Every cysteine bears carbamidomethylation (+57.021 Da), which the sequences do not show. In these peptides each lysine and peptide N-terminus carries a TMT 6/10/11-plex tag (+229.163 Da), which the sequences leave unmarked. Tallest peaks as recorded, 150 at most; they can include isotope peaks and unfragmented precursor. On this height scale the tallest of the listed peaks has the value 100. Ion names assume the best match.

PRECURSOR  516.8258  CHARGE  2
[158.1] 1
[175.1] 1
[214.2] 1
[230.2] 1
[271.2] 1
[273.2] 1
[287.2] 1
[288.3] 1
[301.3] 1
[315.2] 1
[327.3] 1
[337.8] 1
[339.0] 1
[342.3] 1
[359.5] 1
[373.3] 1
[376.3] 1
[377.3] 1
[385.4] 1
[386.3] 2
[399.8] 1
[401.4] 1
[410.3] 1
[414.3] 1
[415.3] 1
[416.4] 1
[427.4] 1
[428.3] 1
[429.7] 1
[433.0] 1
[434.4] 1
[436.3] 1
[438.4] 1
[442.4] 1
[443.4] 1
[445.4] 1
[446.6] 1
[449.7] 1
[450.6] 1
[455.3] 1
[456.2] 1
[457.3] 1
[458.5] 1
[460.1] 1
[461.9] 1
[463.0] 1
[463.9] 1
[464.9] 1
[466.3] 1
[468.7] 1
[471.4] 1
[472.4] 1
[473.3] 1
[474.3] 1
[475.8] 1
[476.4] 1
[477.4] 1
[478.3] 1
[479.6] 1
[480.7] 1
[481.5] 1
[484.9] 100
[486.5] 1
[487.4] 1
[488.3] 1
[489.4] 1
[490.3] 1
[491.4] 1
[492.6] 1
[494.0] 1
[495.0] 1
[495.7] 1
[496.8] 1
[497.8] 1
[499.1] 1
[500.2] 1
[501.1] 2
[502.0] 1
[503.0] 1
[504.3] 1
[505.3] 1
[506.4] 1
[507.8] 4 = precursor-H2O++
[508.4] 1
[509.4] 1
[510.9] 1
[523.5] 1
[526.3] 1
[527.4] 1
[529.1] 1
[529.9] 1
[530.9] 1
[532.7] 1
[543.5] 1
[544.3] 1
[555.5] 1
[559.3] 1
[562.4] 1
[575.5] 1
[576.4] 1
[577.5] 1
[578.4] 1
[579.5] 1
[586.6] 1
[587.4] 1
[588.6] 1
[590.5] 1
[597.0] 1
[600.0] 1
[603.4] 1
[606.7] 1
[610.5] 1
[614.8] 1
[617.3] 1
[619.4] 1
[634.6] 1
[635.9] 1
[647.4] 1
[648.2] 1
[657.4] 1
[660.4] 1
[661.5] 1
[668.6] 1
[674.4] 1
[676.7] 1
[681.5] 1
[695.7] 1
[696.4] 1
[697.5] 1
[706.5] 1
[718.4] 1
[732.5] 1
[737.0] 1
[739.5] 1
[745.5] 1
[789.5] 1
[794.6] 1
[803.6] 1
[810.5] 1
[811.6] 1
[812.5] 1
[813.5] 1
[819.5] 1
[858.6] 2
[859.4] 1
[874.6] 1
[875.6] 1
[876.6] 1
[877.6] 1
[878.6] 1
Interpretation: AILM[+15.9949]ALR - highly likely, 90%
Mods: oxidation on M4
Monoisotopic mass: 1031.6364 Da
Protein: Periodic tryptophan protein 2 homolog (PWP2, Q15269)
Precursor neutral mass: 1031.637 Da
Residues whose order the peaks leave open: A1-R7

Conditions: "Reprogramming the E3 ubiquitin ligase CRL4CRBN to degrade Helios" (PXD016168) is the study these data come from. The sample originates from Homo sapiens. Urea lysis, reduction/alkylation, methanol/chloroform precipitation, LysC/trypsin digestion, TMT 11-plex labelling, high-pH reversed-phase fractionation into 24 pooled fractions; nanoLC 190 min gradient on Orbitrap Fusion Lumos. Recorded for this sample: run type: fraction series; strain: Jurkat; material: cells; health: T-cell acute lymphoblastic leukemia cell line; time: 4 hours; tmt channels: vehicle (DMSO) x3, ALV1 1 µM, ALV2 1 µM; fraction: 10. Enzyme used for proteolysis: trypsin. Run on Orbitrap Fusion Lumos, fragmented with CID. Low-resolution MS/MS; allow 0.5 m/z on fragment masses.